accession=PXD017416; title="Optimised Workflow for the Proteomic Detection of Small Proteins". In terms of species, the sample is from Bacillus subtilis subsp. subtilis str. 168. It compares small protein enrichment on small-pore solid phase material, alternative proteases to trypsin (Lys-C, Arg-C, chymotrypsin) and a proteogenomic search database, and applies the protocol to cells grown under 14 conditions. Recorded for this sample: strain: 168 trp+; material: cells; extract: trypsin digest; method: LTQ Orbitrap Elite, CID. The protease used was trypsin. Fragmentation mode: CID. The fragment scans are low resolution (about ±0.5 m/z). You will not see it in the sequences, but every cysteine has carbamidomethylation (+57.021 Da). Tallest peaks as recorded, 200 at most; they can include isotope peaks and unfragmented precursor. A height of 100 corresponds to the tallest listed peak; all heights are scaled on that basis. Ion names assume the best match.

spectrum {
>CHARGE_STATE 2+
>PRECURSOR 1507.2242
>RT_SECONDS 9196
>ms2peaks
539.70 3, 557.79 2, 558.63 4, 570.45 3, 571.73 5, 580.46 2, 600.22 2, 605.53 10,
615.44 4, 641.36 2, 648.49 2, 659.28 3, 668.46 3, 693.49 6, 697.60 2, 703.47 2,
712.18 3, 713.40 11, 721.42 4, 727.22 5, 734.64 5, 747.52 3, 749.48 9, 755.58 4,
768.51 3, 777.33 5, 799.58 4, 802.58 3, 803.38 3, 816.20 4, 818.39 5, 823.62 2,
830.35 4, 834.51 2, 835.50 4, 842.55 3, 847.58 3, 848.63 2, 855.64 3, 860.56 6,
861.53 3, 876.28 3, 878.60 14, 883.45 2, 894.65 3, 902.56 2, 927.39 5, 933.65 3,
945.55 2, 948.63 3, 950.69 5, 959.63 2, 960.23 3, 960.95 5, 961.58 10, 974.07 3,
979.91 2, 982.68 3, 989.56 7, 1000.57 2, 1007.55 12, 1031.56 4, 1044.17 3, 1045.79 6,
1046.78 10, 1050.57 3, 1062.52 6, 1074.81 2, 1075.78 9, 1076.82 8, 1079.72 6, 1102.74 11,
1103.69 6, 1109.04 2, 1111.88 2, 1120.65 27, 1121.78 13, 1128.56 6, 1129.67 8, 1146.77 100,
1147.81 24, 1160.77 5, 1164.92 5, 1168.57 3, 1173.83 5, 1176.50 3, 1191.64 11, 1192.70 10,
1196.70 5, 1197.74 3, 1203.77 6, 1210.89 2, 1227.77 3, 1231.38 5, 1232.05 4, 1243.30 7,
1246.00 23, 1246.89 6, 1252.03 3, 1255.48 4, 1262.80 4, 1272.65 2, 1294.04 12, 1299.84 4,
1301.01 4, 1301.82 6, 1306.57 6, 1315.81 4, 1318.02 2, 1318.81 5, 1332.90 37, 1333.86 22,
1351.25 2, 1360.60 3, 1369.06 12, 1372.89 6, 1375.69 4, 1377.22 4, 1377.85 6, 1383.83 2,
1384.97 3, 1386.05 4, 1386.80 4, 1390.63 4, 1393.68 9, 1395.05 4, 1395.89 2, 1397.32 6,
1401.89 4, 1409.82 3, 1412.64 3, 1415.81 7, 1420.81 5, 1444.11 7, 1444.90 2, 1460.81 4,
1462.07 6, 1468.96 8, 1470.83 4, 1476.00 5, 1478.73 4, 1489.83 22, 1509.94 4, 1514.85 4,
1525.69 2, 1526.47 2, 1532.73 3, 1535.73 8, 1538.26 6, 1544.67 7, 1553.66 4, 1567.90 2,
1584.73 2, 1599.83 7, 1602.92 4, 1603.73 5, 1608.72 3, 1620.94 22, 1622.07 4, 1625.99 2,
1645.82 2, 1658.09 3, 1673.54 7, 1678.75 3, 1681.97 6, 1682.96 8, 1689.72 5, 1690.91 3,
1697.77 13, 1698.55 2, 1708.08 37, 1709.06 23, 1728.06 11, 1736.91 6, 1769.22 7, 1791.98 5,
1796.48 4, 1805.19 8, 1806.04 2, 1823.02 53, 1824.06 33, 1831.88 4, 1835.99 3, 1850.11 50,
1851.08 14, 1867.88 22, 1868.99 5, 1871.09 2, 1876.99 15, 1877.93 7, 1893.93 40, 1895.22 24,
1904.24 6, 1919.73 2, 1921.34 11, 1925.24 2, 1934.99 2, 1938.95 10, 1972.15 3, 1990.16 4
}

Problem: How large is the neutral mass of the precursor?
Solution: The calculation (m/z − 1.00728) × 2 returns 3012.434 Da.

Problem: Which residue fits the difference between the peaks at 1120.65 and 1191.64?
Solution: Measured gap 70.99 versus residue mass 71.04: a match to alanine (A).

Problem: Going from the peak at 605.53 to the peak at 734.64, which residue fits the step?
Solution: The spacing of 129.11 matches glutamate (E), whose residue mass is 129.04.

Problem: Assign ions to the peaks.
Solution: 605.53 is y5, 734.64 is y6, 749.48 is b6, 847.58 is y7, 860.56 is b7-H2O, 861.53 is b7-H2O isotope, 878.60 is b7, 961.58 is y8, 989.56 is b8-H2O, 1007.55 is b8, 1075.78 is y9, 1102.74 is b9-H2O, 1103.69 is b9-H2O isotope, 1120.65 is b9, 1121.78 is b9 isotope, 1146.77 is y10, 1147.81 is y10 isotope, 1191.64 is b10, 1192.70 is b10 isotope, 1227.77 is y11-H2O, 1246.00 is y11, 1246.89 is y11 isotope, 1315.81 is y12-NH3, 1332.90 is y12, 1333.86 is y12 isotope, 1393.68 is b12, 1602.92 is y14-H2O, 1620.94 is y14, 1622.07 is y14 isotope, 1708.08 is y15, 1709.06 is y15 isotope, 1823.02 is y16, 1824.06 is y16 isotope, 1867.88 is b16, 1868.99 is b16 isotope, 1876.99 is y17-NH3, 1877.93 is y17-NH3 isotope, 1893.93 is y17, 1938.95 is b17

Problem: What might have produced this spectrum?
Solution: EIYETLEEIADSCQSVANNLETIIMK
Reliability: very high

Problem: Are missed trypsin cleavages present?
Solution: None present.

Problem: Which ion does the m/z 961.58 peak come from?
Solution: m/z 961.58 is identified as y8, representing the last 8 residues (NLETIIMK), charge 1+.

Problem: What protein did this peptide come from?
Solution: UPF0111 protein YkaA (ykaA, O34454), residues 178 to 203.

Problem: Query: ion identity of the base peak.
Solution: m/z 1146.77 is assigned as y10, that is, the last 10 residues (ANNLETIIMK), charge 1+.